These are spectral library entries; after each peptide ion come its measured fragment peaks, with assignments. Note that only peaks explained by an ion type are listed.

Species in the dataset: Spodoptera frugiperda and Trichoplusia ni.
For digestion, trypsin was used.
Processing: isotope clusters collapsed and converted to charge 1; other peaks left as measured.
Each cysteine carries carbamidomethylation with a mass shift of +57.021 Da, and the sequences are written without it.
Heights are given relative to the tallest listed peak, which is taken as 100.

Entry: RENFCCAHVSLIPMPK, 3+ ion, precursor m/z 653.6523
110.071: 76 immonium H
120.081: 24 immonium F
129.102: 70 y1-H2O
130.086: 17 y1-NH3
133.043: 10 immonium C(cam)
147.113: 40 y1
173.128: 6 internal-SL-CO
183.149: 15 internal-IP-CO
199.180: 19 internal-LI-CO
201.123: 6 internal-SL
211.144: 9 internal-IP
226.154: 26 y2-H2O
227.176: 6 internal-LI
244.165: 100 y2
472.259: 20 y4
910.361: 16 a7
938.357: 30 b7
1047.423: 42 a8
1075.417: 74 b8
1146.490: 12 a9
1174.485: 36 b9
1243.505: 68 b10-H2O
1261.515: 81 b10
1346.607: 15 a11
1356.589: 64 b11-H2O
1374.597: 33 b11
1487.681: 20 b12
Confidence: firm

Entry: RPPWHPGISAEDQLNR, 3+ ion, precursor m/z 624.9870
110.072: 22 immonium H
127.087: 5 internal-PG-CO
155.081: 37 internal-PG
157.108: 7 y1-H2O
175.119: 11 y1
268.165: 8 internal-PGI
289.162: 4 y2
355.197: 5 internal-PGIS
402.247: 4 y3
509.299: 9 a4
513.280: 4 y4-NH3
518.251: 4 internal-PPWH
530.305: 25 y4
537.294: 13 b4
645.331: 10 y5
646.357: 73 a5
657.328: 5 b5-NH3
674.352: 100 b5
771.405: 6 b6
774.372: 15 y6
800.433: 4 a7
828.426: 37 b7
845.410: 20 y7
913.516: 19 a8
915.420: 3 y8-NH3
932.442: 55 y8
941.511: 7 b8
1010.532: 8 b9-H2O
1028.543: 4 b9
1045.526: 12 y9
1102.547: 28 y10
1199.603: 32 y11
1343.645: 4 b12
1716.842: 4 y15
Confidence: firm

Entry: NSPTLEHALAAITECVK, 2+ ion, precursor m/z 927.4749
110.072: 50 immonium H
129.102: 58 y1-H2O
130.086: 37 y1-NH3
133.043: 38 immonium C(cam)
147.113: 61 y1
171.113: 28 internal-PT-CO
174.087: 23 a2
181.096: 19 internal-PT-H2O
197.128: 13 internal-TL-H2O
199.108: 37 internal-PT
202.082: 30 b2
215.139: 17 internal-TL
246.182: 30 y2
256.165: 14 internal-ALA
267.109: 13 internal-EH
286.139: 14 internal-SPT
294.180: 22 internal-PTL-H2O
312.191: 15 internal-PTL
382.171: 17 b4-H2O
400.182: 14 b4
406.212: 58 y3
441.235: 33 internal-PTLE
535.252: 30 y4
553.287: 14 b11(2+)
578.293: 13 internal-PTLEH
625.290: 14 b6-NH3
636.300: 65 y5
749.388: 21 y6
751.374: 15 a7
779.366: 22 b7
820.422: 47 y7
822.412: 16 a8
850.408: 38 b8
891.461: 52 y8
963.487: 22 b9
1004.545: 64 y9
1034.535: 16 b10
1075.587: 62 y10
1105.562: 34 b11
1212.643: 100 y11
1218.648: 25 b12
1341.685: 24 y12
1634.845: 13 y15-H2O
1652.871: 53 y15
Confidence: firm

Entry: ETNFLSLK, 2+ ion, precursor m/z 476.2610
120.081: 53 immonium F
129.102: 44 y1-H2O
130.086: 43 y1-NH3
147.113: 91 y1
173.129: 21 internal-LS-CO
201.123: 15 internal-LS
203.103: 16 a2
213.087: 37 b2-H2O
216.098: 7 internal-TN
231.097: 5 b2
234.124: 20 internal-NF-CO
242.186: 6 y2-H2O
260.197: 38 y2
262.118: 16 internal-NF
327.130: 41 b3-H2O
329.219: 4 y3-H2O
330.181: 12 internal-FLS-H2O
347.229: 100 y3
348.192: 8 internal-FLS
363.168: 4 internal-TNF
375.202: 10 internal-NFL
442.304: 6 y4-H2O
460.313: 52 y4
474.200: 12 b4-H2O
607.381: 30 y5
704.398: 16 y6-NH3
721.424: 25 y6
822.472: 5 y7
Confidence: firm